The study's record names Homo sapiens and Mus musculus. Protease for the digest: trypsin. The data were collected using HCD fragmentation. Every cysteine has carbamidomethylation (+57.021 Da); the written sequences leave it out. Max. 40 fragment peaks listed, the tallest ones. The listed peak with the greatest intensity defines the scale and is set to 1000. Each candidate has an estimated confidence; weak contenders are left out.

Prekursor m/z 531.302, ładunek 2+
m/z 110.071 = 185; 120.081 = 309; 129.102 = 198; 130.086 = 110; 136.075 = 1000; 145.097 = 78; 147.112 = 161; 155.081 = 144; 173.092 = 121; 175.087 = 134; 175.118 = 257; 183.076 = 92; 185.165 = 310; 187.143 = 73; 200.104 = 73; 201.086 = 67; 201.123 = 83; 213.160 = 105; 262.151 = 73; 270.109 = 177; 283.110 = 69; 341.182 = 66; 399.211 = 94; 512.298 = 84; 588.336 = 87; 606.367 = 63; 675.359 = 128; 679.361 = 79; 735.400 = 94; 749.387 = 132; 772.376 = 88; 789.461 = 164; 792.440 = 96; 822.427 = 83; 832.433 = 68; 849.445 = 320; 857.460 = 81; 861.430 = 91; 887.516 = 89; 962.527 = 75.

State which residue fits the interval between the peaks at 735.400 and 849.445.
For a gap of 114.045, the match is asparagine (N), with residue mass 114.043.

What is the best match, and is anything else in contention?
VLNFEQAIK
Conf.: very strong, 99%

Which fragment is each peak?
y(1) 147.11, y(5) 588.34, y(6) 735.40, y(7) 849.45, y(8) 962.53, b(2) 213.16, y(1)-18 129.10, y(1)-17 130.09, a(2) 185.17, immonium F 120.08